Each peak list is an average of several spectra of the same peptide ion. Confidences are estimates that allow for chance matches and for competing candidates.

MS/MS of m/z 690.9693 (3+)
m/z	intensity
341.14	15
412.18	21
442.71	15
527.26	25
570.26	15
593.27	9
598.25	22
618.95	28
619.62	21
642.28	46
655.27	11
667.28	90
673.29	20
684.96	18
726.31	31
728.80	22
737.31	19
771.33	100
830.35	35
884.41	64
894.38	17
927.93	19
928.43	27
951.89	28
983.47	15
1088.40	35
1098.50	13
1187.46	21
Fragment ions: 527.26 -> y4 | 642.28 -> y5 | 771.33 -> y6 | 884.41 -> y7 | 442.71 -> y7^2+ | 983.47 -> y8 | 1098.50 -> y9 | 593.27 -> y10^2+ | 673.29 -> y11^2+ | 737.31 -> y12^2+ | 830.35 -> y13^2+ | 894.38 -> y15^2+ | 951.89 -> y16^2+ | 667.28 -> y17^3+ | 341.14 -> b4 | 412.18 -> b5 | 598.25 -> b6 | 726.31 -> b7 | 1088.40 -> b10 | 1187.46 -> b11 | 728.80 -> y12-NH3^2+ | 570.26 -> a6 | 684.96 -> prec-H2O^3+ | 655.27 -> PDGAWQ internal
Best hit: APDGAWQC(+57.02)SDVLEDTHNR
Estimated probability: 99%
PTMs: carbamidomethylation on C8
Elemental formula: C85H127N27O32S
Backbone bonds with an ion: 14 of 17
Order taken from the database: T15-R18

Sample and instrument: Organism of origin: Zea mays. These are CID spectra.